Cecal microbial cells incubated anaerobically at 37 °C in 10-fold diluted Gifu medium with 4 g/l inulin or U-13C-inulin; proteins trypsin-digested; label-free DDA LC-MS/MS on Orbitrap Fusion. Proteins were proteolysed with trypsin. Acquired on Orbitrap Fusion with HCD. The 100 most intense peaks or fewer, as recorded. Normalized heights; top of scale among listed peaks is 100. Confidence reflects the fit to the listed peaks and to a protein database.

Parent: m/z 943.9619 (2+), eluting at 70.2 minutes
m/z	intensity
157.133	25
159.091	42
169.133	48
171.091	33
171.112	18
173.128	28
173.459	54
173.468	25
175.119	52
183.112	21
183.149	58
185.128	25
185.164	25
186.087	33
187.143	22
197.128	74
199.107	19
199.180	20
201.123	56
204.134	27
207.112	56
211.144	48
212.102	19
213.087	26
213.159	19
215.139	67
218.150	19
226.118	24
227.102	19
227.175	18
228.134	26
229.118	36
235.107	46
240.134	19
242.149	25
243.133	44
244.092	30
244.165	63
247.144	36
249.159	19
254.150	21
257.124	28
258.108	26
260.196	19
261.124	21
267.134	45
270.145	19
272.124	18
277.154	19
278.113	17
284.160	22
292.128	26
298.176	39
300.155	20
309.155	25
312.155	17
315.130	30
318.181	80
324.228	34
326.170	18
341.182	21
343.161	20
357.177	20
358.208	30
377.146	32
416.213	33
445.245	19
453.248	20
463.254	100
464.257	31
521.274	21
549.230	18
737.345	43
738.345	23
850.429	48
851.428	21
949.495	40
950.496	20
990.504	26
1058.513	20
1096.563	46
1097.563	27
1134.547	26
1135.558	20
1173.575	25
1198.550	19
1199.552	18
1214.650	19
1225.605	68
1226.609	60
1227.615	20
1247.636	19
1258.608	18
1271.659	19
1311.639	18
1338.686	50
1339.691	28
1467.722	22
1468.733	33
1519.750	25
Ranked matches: {"YAGQEIQ(+0.98)FVISEYNPK": "very strong"}
Elemental formula: C87H127N19O28
Calculated mass: 1885.9098 Da
Bonds covered: 12 of 15
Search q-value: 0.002
Peak annotations: [(1225.605, "y10+"), (244.165, "y2+"), (1226.609, "y10+ 13C"), (207.112, "a2+"), (1338.686, "y11+"), (850.429, "y7+"), (235.107, "b2+"), (1096.563, "y9+"), (737.345, "y6+"), (949.495, "y8+"), (1468.733, "y12+ 13C"), (358.208, "y3+"), (1339.691, "y11+ 13C"), (1097.563, "y9+ 13C"), (292.128, "b3+"), (738.345, "y6+ 13C"), (1467.722, "y12+"), (521.274, "y4+"), (341.182, "y3-NH3+"), (851.428, "y7+ 13C"), (950.496, "y8+ 13C"), (1227.615, "y10+ 13C2"), (549.230, "b5+")]